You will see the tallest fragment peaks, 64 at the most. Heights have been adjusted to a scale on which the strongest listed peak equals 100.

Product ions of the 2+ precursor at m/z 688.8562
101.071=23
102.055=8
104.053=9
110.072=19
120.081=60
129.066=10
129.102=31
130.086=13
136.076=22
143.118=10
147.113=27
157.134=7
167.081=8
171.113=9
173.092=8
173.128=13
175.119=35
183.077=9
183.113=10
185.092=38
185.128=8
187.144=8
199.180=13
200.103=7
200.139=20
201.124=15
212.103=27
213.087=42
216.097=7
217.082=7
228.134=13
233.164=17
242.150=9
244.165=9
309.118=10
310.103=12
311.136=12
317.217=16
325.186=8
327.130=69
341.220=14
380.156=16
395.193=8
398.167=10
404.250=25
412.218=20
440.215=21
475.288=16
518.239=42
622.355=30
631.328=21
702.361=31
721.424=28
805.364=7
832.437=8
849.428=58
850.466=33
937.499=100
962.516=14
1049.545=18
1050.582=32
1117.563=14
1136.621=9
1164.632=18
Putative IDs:
1. DPNLSEVFASGIK (about even)
2. DPNLSEVFASGLK (about even)
Ions assigned, taking the likeliest candidate:
y1: 147.113
y3: 317.217
y4: 404.250
y5: 475.288
y6: 622.355
y7: 721.424
y8: 850.466
y9: 937.499
y10: 1050.582
y11: 1164.632
b2: 213.087
b3: 327.130
b4: 440.215
y1-H2O: 129.102
y1-NH3: 130.086
b3-H2O: 309.118
b3-NH3: 310.103
a2: 185.092
a4: 412.218
internal-GI-CO: 143.118
internal-GI: 171.113
internal-LS-CO: 173.128
internal-LS-H2O: 183.113
internal-NL-CO: 200.139
internal-LS: 201.124
internal-PN: 212.103
internal-ASG: 216.097
internal-SE: 217.082
internal-NL: 228.134
internal-PNL: 325.186
E immonium: 102.055
F immonium: 120.081

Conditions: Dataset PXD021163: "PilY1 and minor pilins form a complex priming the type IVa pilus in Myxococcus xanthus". Sample species: Myxococcus xanthus DK 1622. Cells lysed in 2% SLS at 95 °C, reduced (TCEP), alkylated (iodoacetamide), acetone precipitated, trypsin digested, C18 desalted; nanoLC C18 120 min gradient on Q Exactive Plus, data-dependent MS/MS, label-free quantification (iBAQ). Conditions of this sample: strain: DK1622 derivative. Peptides were generated by digestion with trypsin.